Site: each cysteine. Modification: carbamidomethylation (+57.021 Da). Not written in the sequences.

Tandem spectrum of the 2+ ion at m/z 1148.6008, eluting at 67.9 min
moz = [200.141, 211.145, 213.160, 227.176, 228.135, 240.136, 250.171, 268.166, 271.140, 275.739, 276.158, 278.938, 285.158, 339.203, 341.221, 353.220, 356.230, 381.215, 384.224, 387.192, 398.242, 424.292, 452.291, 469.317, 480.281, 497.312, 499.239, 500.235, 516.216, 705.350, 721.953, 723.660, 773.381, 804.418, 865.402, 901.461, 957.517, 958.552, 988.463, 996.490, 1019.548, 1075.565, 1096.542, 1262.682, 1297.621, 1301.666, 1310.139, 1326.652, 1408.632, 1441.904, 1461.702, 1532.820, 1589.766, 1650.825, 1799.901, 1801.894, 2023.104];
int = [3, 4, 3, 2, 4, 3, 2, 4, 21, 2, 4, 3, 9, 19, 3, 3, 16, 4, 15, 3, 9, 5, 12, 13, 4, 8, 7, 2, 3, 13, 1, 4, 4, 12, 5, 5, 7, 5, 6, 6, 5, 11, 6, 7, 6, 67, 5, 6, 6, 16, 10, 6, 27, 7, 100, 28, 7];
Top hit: VGNILPLGACPEGTIVSNVEEK (0.90)
Modified residues: only the fixed ones; Elemental formula: C99H166N26O34S; Theoretical neutral mass: 2295.1780 Da; Mass error: +3.9 ppm; Explained intensity: 68%; Protein: Large ribosomal subunit protein uL2 (RPL2, A0A1D8PF08); Position in protein: 98-119; Order taken from the database: V1-N3, P6-L7, G8-A9, P11-E12, G13-I15, S17-E20, E21-K22
Assignments: 200.141 [internal-NI-CO], 211.145 [internal-LP], 213.160 [internal-IV], 227.176 [internal-IL], 228.135 [internal-NI], 268.166 [internal-PLG], 271.140 [b3+], 276.158 [y2+], 285.158 [internal-GNI], 339.203 [internal-PLGA], 341.221 [internal-NIL], 356.230 [a4+], 384.224 [b4+], 387.192 [y3-H2O+], 398.242 [internal-GNIL], 469.317 [a5+], 480.281 [b5-NH3+], 497.312 [b5+], 499.239 [internal-PLGAC], 705.350 [y6+], 804.418 [y7+], 1075.565 [y10+], 1301.666 [y12+], 1461.702 [y13+], 1589.766 [y15+], 1799.901 [y17+]

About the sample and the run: The sample is from Candida albicans. Experimental condition: strain: T0; genotype: wild type; material: cells; medium: YPD; time: exponential phase (OD 1.0-1.5). The protease used was trypsin. Instrument of acquisition: Q Exactive.